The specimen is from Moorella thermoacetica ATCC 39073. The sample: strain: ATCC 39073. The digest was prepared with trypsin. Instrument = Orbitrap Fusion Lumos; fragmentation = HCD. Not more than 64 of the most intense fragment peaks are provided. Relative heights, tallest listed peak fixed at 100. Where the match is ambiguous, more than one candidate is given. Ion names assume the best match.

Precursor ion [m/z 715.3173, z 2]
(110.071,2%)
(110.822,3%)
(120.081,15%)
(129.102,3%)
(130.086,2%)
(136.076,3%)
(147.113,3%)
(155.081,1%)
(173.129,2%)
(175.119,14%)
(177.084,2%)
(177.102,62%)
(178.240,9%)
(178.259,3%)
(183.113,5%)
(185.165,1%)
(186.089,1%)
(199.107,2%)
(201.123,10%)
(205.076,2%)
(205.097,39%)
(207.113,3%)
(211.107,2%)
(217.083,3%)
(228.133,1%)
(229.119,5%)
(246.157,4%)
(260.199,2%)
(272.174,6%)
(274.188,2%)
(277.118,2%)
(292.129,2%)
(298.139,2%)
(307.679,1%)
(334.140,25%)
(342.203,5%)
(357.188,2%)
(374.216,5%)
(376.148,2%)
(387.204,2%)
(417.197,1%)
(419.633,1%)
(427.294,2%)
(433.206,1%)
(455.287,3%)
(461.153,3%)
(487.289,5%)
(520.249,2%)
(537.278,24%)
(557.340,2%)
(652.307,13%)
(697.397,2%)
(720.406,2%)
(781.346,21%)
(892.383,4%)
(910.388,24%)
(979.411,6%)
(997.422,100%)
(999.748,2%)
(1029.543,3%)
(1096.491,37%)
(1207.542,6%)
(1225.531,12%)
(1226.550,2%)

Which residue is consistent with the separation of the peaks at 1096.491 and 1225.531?
gap=129.040; residue=glutamate (E); residue mass=129.043

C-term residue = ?
Arginine (R).

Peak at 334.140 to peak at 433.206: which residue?
The peaks are 99.066 apart, matching valine (V) with residue mass 99.068.

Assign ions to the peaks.
y1 at 175.119 | y2 at 246.157 | y3 at 374.216 | y4 at 537.278 | y5 at 652.307 | y6 at 781.346 | y7 at 910.388 | y8 at 997.422 | y9 at 1096.491 | y10 at 1225.531 | b2 at 205.097 | b3 at 334.140 | b4 at 433.206 | y3-NH3 at 357.188 | y7-H2O at 892.383 | y8-H2O at 979.411 | a2 at 177.102 | int(EV-CO) at 201.123 | int(EV-H2O) at 211.107 | int(SE) at 217.083 | int(EV) at 229.119 | int(FE) at 277.118 | int(YQ) at 292.129 | int(SEED) at 461.153 | F immonium at 120.081 | Y immonium at 136.076

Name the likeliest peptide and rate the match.
GFEVSEEDYQAR
Estimated confidence: 0.99

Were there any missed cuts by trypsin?
No, none.

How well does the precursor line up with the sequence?
Compared with the calculated m/z (715.3151), the error amounts to +3.0 ppm.